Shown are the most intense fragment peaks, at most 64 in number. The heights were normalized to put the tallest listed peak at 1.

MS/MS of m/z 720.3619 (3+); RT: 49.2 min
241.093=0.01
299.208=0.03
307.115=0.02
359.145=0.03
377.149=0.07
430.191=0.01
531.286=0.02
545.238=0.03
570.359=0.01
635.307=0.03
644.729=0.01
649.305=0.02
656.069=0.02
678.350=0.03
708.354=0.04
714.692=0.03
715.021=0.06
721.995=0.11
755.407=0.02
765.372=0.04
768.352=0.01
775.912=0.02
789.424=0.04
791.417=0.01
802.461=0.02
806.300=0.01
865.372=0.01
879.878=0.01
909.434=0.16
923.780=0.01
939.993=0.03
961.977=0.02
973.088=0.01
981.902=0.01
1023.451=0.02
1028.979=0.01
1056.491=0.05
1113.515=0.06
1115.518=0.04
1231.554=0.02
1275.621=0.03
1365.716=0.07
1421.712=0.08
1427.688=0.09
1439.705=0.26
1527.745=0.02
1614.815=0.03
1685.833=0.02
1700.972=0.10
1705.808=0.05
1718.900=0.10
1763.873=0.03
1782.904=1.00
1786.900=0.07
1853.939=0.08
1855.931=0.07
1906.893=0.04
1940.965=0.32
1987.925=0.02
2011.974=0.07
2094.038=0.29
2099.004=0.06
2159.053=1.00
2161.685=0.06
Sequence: M[Oxidation]ASAPASYGSTTTKPM[Oxidation]GLLSR
ID confidence: fairly confident, 90%
Molecular formula: C90H151N25O32S2
Theoretical neutral mass: 2158.0398 Da
Precursor mass error: +11.1 ppm
Share of listed intensity explained: 52%
Bond coverage: 6 of 20
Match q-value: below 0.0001
Protein: Sec1 family domain-containing protein 1 (SCFD1, Q8WVM8)
Organism: Homo sapiens
Observed mass: 2158.064 Da
Order not shown by the fragments: M1-A2, S7-K14, P15-R21
Peak labels: {"377.149": "b4", "545.238": "b6", "789.424": "y7", "961.977": "y19-18(2+)", "1614.815": "y15", "1685.833": "y16", "1718.900": "y17-64", "1782.904": "y17", "1853.939": "y18", "1940.965": "y19", "2159.053": "prec"}

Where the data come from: The sample derives from Homo sapiens. Sample conditions: material: esophageal biopsy. Digestion enzyme: trypsin. The experiment used timsTOF Pro 2 as its mass spectrometer.